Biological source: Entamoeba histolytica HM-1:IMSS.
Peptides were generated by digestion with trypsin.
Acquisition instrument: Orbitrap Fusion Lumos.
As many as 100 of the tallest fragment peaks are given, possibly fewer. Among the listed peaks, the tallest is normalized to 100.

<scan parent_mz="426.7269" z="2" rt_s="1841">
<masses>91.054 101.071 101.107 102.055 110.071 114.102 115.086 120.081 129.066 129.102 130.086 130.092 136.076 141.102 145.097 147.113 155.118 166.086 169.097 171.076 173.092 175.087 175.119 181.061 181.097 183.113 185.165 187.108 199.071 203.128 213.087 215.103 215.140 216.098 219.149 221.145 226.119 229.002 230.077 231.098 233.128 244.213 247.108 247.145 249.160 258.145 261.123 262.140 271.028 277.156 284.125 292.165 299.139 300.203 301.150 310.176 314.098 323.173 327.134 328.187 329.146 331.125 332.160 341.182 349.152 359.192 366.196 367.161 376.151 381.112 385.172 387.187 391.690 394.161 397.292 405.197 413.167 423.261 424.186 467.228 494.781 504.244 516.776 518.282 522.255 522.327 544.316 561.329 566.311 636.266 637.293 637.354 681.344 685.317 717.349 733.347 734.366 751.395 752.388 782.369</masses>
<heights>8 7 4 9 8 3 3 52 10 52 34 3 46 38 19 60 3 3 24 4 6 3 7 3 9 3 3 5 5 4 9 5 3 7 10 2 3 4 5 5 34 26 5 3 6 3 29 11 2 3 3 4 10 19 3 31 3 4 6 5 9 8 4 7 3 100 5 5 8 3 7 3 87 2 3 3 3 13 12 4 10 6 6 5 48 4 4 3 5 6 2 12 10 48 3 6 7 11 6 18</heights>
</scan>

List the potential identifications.
TNDVIYK
Match probability: 99%

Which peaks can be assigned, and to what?
imm K = 101.11 | y1-H2O = 129.10 | y1-NH3 = 130.09 | imm Y = 136.08 | y1 = 147.11 | b2-NH3 = 199.07 | b2 = 216.10 | y2-H2O = 292.17 | y2 = 310.18 | b3-NH3 = 314.10 | DVI internal = 328.19 | NDV internal = 329.15 | b3 = 331.13 | b4-NH3 = 413.17 | y3 = 423.26 | y4 = 522.33 | y5 = 637.35 | y6-NH3 = 734.37 | y6 = 751.40
Likely interfering peptide: APYYPDK/2 at m/z 427.21, with b2 = 169.10 | y2 = 262.14 | b3 = 332.16 | y3 = 359.19 | y4 = 522.26 | y5 = 685.32 | y6 = 782.37